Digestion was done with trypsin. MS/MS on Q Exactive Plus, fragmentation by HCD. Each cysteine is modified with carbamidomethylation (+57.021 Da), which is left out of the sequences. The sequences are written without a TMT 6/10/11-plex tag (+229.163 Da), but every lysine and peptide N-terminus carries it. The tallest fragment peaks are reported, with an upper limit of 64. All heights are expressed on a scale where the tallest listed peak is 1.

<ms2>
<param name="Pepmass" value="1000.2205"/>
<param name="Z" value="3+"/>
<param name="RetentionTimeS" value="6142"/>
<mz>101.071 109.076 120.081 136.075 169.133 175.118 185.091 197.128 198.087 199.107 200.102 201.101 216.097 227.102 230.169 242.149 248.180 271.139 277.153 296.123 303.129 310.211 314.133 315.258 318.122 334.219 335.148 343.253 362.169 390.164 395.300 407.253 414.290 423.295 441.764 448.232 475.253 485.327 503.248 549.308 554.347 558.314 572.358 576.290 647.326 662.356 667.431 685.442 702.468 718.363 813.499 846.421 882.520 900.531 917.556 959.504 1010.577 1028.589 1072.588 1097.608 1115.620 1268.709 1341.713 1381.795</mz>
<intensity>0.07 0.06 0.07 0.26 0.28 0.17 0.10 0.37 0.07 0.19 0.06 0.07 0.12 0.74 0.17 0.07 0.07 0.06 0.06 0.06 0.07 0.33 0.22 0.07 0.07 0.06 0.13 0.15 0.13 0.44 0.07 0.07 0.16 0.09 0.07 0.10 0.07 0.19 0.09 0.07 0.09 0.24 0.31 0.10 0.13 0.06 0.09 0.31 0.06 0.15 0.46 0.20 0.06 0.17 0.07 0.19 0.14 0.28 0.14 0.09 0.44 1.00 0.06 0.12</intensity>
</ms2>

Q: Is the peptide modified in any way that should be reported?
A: Modifications to report: none.

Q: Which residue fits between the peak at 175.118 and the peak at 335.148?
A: That is a gap of 160.030, so it matches cysteine (C) with carbamidomethylation (residue mass 160.031).

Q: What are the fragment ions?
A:
101.071	Imm-Q
136.075	Imm-Y
169.133	int. PV-CO
175.118	y1
185.091	int. SP
197.128	int. PV
198.087	int. QS-H2O
199.107	int. PE-CO
200.102	int. QA
216.097	int. QS
227.102	int. PE
230.169	whole tag
242.149	int. LQ
271.139	int. QAA
277.153	int. YL
296.123	int. SPE-H2O
303.129	int. SQS
310.211	int. LPV
314.133	int. SPE
315.258	a1
318.122	y2-NH3
335.148	y2
343.253	b1
390.164	int. PEY
414.290	b2
423.295	int. LLPV
448.232	y3
485.327	b3
503.248	int. PEYL
554.347	b4-H2O
572.358	b4
576.290	y4
647.326	y5
667.431	b5-H2O
685.442	b5
718.363	y6
813.499	b6
846.421	y7
882.520	b7-H2O
900.531	b7
959.504	y8
1010.577	b8-H2O
1028.589	b8
1072.588	y9
1097.608	b9-H2O
1115.620	b9
1268.709	y11
1341.713	b11
1381.795	y12

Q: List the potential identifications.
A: IAASLQSQSPEYLLPVLIQAAQLCR [secure]

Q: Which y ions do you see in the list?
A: y1, y2, y3, y4, y5, y6, y7, y8, y9, y11 and y12.